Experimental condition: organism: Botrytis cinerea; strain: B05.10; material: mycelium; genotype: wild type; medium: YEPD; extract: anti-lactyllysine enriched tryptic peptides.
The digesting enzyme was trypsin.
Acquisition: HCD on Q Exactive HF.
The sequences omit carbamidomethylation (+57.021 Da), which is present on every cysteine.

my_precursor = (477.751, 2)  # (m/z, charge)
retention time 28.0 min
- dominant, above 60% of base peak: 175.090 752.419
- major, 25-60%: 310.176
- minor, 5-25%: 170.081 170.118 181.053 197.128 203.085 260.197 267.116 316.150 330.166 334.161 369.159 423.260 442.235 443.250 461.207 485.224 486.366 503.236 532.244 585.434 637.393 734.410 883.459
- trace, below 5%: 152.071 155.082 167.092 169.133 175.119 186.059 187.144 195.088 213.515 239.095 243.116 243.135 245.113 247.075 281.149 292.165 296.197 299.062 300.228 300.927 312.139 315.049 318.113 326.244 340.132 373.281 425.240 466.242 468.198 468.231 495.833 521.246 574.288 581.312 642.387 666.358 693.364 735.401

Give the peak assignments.
310.176: y2, 423.260: y3, 637.393: y4, 752.419: y5, 883.459: y6, 442.235: y6++, 203.085: b2, 318.113: b3, 532.244: b4, 292.165: y2-H2O, 734.410: y5-H2O, 175.090: a2, 247.075: int MD, 330.166: int DK(hib), 443.250: int DK(hib)I, 461.207: int MDK(hib), 574.288: int MDK(hib)I

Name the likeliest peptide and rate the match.
AMDK(hib)IYK
Match probability: 0.90

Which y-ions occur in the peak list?
y2, y3, y4, y5 and y6.

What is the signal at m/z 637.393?
For m/z 637.393, the assignment is y4: the last 4 residues (KIYK), charge 1+.

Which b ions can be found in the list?
b2, b3 and b4.